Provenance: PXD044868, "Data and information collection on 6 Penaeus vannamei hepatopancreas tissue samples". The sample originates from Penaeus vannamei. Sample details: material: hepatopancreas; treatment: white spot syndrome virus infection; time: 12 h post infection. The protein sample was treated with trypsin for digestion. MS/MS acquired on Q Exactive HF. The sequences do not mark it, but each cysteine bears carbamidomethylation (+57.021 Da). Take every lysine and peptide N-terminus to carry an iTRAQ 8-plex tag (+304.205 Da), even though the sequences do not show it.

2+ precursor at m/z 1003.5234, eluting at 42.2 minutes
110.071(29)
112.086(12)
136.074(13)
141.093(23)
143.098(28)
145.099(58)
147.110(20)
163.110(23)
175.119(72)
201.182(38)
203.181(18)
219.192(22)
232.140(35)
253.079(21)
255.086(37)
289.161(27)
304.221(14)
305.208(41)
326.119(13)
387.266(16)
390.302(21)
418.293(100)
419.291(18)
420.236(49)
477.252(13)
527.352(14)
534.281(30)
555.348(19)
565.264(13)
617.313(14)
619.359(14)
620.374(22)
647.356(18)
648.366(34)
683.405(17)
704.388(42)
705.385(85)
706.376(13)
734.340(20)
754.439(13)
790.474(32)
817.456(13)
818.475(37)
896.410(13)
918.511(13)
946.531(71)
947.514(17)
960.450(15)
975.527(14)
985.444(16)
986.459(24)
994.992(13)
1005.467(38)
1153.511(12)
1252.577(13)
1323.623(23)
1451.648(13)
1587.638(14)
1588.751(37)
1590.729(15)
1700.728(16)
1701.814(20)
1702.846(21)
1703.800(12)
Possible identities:
#1 IHQAVQESMIFENR, probability 99%
Modified residues: only the fixed ones
Calculated monoisotopic mass: 2005.0358 Da
Cleavages seen: 9 of 13
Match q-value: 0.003
Protein match: Alpha-actinin, sarcomeric (C7M84_009022, A0A3R7SS49)
Species: Penaeus vannamei
Observed mass: 2005.032 Da
Peak annotations:
- 175.119: y1
- 289.161: y2
- 565.264: y4
- 896.410: y7
- 1153.511: y9
- 1252.577: y10
- 1323.623: y11
- 1451.648: y12
- 1588.751: y13
- 418.293: b1
- 555.348: b2
- 683.405: b3
- 754.439: b4
- 390.302: a1
- 527.352: a2
- 994.992: prec-17^2
- 110.071: imm(H)
- 112.086: imm(R-17)
- 305.208: intact tag